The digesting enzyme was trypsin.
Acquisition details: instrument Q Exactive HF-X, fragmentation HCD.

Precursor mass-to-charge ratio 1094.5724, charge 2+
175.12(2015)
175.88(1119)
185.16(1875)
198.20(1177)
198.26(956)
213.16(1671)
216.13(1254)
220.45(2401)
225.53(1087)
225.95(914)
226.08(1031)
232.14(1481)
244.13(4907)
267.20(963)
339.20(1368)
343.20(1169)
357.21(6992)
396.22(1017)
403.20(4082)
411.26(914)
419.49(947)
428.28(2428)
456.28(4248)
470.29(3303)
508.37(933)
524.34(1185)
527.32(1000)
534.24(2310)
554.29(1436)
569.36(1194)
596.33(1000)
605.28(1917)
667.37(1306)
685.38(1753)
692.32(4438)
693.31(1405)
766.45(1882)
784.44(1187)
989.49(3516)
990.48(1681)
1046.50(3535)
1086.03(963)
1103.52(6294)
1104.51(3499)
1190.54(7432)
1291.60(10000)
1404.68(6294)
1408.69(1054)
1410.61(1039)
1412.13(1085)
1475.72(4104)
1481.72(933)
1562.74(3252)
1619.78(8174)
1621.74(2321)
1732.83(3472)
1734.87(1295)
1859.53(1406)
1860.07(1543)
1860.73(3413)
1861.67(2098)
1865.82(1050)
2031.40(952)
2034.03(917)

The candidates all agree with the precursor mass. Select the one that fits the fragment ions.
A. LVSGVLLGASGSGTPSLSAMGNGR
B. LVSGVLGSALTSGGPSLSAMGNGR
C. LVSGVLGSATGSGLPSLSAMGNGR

It is B, LVSGVLGSALTSGGPSLSAMGNGR.

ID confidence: 0.99
Labelled peaks: 175.12 y1, 185.16 a2, 213.16 b2, 232.14 y2, 244.13 internal VSG, 339.20 b4-H2O, 357.21 b4, 403.20 y4, 428.28 a5, 456.28 b5, 534.24 y5, 569.36 b6, 605.28 y6, 692.32 y7, 766.45 b9-H2O, 784.44 b9, 989.49 y10, 1046.50 y11, 1086.03 parent-NH3 2+, 1103.52 y12, 1190.54 y13, 1291.60 y14, 1404.68 y15, 1475.72 y16, 1562.74 y17, 1619.78 y18, 1732.83 y19